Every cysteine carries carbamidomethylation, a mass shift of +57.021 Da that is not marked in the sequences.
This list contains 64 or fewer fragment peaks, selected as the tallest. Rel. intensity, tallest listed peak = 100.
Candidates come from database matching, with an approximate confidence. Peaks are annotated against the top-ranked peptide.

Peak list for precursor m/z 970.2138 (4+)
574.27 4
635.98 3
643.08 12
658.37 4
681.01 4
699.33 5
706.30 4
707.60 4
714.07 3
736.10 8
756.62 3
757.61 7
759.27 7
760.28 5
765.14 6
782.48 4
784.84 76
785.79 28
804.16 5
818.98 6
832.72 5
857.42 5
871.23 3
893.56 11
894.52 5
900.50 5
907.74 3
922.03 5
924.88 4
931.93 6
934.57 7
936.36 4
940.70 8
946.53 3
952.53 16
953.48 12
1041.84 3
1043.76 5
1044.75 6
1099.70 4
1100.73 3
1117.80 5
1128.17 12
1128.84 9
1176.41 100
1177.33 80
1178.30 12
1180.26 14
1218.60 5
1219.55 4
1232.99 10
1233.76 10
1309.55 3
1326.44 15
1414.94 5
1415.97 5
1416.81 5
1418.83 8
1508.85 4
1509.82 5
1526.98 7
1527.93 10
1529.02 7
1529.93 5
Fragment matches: [(946.53, "y8"), (893.56, "y15²⁺"), (1128.17, "y19²⁺"), (1176.41, "y20²⁺"), (784.84, "y20³⁺"), (1232.99, "y21²⁺"), (1326.44, "y23²⁺"), (857.42, "b9"), (1099.70, "b11"), (643.08, "b13²⁺"), (952.53, "b10-H2O")]
Hits:
- VGANGEVETLEQGELPPQEDPSWQ[Deamidated]KDPDYQPPAKK (confidence 50%)
- VGANGEVETLEQGELPPQEDPSWQKDPDYQ[Deamidated]PPAKK (confidence 30%)
- something else (confidence 20%)
Same sequence; the site is what is uncertain.
Neutral mass: 3876.826 Da

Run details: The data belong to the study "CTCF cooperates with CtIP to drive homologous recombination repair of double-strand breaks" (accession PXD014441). The sample was taken from Homo sapiens. The protein sample was treated with trypsin for digestion. Mass spectrometer: Orbitrap Fusion Lumos. Fragmentation method: CID. Fragment masses are of low resolution, good to about 0.5 m/z.